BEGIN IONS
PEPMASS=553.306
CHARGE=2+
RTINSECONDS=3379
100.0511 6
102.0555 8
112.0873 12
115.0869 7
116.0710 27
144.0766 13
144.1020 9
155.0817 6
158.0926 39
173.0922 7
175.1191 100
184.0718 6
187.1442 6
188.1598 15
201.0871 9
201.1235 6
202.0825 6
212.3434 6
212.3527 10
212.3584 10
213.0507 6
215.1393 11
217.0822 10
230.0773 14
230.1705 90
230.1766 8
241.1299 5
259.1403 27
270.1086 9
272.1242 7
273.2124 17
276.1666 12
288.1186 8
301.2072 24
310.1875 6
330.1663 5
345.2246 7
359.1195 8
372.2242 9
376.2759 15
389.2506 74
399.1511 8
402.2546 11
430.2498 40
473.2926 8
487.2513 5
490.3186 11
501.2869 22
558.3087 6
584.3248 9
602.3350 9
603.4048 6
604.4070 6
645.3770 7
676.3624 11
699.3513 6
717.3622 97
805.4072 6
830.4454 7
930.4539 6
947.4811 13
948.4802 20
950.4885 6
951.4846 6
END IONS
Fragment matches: 175.1191 y1; 276.1666 y2; 389.2506 y3; 676.3624 y6; 805.4072 y7; 301.2072 b1; 430.2498 b2; 501.2869 b3; 602.3350 b4; 717.3622 b5; 830.4454 b6; 158.0926 y1-17; 259.1403 y2-17; 372.2242 y3-17; 487.2513 y4-17; 584.3248 b4-18; 699.3513 b5-18; 273.2124 a1; 402.2546 a2; 473.2926 a3; 155.0817 int(AT-18); 173.0922 int(AT); 187.1442 int(LT-28); 201.0871 int(EA); 215.1393 int(LT); 217.0822 int(TD); 270.1086 int(ATD-18); 288.1186 int(ATD); 330.1663 int(TDL); 102.0555 immonium E; 112.0873 immonium R-17; 230.1705 cleaved tag
Likeliest peptide: [TMT6plex]-AEATDLTR (0.99)
Monoisotopic mass: 1104.5978 Da
Matched intensity: 71%
Backbone bonds with an ion: 7 of 7
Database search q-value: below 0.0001
Residues whose order the peaks leave open: none

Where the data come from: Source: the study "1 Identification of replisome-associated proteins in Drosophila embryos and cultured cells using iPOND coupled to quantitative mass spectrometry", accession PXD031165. The sample was prepared from Drosophila melanogaster. iPOND (isolation of proteins on nascent DNA) coupled to TMT quantitative proteomics was used to identify replication fork-associated proteins in post-MZT Drosophila embryos and cultured S2 cells. EdU pulse-labelled samples were compared with thymidine chase controls across biological replicates multiplexed in one TMT experiment per system. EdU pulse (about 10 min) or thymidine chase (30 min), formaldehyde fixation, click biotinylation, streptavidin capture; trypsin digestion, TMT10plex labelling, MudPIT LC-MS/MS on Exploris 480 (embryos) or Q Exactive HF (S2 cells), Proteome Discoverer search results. Sample conditions: material: whole embryos; time: 3-5 h after egg laying (post-MZT); extract: iPOND streptavidin pull-down of EdU-labelled nascent chromatin; multiplexed conditions: EdU pulse and thymidine chase replicates. Proteins were subjected to digestion with trypsin. The method of fragmentation was HCD.